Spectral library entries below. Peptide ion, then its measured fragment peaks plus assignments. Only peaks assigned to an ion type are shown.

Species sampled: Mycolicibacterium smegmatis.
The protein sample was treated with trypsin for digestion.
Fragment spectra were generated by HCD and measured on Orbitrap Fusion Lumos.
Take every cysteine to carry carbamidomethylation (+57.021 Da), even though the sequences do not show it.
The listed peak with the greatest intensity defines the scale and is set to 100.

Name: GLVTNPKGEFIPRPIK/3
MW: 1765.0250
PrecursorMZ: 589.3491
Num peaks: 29
143.117 55 a2
147.112 8 y1
171.112 25 b2
183.112 2 int(VT-H2O)
201.122 8 int(VT)
226.154 17 int(PK)
254.160 5 int(PR)
270.179 10 b3
305.704 16 y5 2+
353.217 2 b4-H2O
357.249 3 y3
371.227 3 b4
412.217 3 int(VTNP)
464.295 4 int(IPRP)
499.622 4 y13 3+
532.645 11 y14 3+
532.979 13 y14 3+ M+1
610.401 100 y5
641.385 61 y11 2+
698.406 18 y12 2+
748.929 60 y13 2+
798.464 70 y14 2+
870.554 10 y7
896.479 12 b9
999.594 4 y8
1043.548 19 b10
1056.616 28 y9
1184.707 3 y10
1281.759 5 y11
Match probability: 99%